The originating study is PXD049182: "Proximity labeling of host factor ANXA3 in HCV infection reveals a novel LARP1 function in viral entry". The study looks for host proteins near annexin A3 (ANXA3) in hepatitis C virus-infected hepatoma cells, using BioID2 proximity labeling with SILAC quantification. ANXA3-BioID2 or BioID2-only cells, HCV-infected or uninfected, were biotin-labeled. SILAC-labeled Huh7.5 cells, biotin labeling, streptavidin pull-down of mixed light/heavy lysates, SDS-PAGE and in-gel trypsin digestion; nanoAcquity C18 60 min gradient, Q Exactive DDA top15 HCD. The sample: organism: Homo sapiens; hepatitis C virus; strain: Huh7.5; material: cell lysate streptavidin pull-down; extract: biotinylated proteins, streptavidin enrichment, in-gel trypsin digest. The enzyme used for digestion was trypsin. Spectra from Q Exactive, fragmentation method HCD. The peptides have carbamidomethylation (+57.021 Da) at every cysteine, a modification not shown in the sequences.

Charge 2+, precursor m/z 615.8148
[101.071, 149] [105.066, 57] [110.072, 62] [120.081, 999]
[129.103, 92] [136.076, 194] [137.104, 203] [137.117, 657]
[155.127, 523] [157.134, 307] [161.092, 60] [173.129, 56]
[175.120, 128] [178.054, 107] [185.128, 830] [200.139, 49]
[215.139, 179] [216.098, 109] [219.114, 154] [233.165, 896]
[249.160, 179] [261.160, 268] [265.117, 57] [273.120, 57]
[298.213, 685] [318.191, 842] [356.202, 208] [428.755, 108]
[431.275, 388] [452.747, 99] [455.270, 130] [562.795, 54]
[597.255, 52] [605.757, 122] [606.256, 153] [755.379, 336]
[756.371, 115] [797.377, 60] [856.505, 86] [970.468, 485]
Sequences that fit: {"LFSQGQDVSNK(+8.01)": "almost certain, 99%"}
Formula: C46[13C]6H83N13[15N]2O19
Calculated monoisotopic mass: 1229.6132 Da
Error: +1.5 ppm
Bond coverage: 5 of 10
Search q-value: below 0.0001
Source protein: Afadin (AFDN, P55196)
Observed mass: 1229.615 Da
Order not shown by the fragments: L1-F2, S3-Q4, G5-D7, S9-N10
Interpreted peaks: 101.07 Imm-Q, 120.08 Imm-F, 137.12 y(1)-H2O, 155.13 y(1), 233.17 a(2), 261.16 b(2), 273.12 int SQG, 356.20 y(3), 455.27 y(4), 755.38 y(7), 970.47 y(9)